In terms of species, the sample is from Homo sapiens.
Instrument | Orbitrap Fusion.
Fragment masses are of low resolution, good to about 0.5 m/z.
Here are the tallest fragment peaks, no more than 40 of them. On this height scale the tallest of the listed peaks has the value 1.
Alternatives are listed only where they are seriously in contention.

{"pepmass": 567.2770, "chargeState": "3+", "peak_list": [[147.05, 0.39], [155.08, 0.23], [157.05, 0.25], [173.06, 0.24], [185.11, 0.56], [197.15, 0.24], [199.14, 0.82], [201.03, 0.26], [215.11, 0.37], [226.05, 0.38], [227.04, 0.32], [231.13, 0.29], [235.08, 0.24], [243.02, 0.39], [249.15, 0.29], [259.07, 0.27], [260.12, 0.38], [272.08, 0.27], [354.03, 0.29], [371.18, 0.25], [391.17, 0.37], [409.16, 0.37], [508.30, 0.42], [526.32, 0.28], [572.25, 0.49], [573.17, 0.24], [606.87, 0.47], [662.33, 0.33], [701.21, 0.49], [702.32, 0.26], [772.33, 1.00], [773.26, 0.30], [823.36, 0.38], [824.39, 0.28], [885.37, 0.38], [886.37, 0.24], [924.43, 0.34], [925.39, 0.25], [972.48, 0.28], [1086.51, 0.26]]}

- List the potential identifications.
  ILEEENSLAEYHSR(+10)
How sure: secure, 99%

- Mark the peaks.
  185.11 (y1), 199.14 (a2), 272.08 (y2), 409.16 (y3), 572.25 (y4), 573.17 (y4 M+1), 701.21 (y5), 702.32 (y5 M+1), 772.33 (y6), 773.26 (y6 M+1), 885.37 (y7), 886.37 (y7 M+1), 972.48 (y8), 1086.51 (y9)

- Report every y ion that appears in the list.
  y1, y2, y3, y4, y5, y6, y7, y8 and y9.

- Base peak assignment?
  For m/z 772.33, the assignment is y6: the last 6 residues (AEYHSR), charge 1+.

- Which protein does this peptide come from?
  Activating signal cointegrator 1 (TRIP4, Q15650), residues 335 to 348.